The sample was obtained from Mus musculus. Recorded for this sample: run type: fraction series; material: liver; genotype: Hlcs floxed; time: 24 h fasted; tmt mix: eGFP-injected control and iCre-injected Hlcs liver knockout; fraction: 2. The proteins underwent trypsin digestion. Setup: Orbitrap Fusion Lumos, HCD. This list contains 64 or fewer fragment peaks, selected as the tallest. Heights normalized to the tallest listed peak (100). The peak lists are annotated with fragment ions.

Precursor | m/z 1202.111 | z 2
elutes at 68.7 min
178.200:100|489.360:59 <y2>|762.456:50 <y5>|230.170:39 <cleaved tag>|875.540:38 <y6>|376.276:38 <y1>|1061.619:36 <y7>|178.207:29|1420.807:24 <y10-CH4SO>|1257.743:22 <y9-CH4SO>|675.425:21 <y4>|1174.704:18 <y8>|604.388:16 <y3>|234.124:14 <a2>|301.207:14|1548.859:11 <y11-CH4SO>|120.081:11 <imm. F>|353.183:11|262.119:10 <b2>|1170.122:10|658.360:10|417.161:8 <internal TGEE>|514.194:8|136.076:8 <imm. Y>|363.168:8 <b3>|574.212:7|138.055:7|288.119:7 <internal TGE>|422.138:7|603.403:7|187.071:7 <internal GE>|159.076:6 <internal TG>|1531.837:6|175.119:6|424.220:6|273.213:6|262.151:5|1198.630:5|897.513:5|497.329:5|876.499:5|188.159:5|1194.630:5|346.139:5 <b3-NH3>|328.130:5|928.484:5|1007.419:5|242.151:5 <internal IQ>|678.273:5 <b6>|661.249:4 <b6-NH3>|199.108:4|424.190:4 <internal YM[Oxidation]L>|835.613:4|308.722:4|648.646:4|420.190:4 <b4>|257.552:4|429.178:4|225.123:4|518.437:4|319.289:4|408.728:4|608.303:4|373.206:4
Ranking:
1. NFTGEEIQYM[Oxidation]LWLSADLK[TMT6plex]: 99%
Theoretical neutral mass: 2402.2031 Da
Bond coverage: 12 of 17
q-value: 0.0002
Source protein: Ornithine transcarbamylase, mitochondrial (Otc, P11725)
Location: 47-64
Neutral mass: 2402.207 Da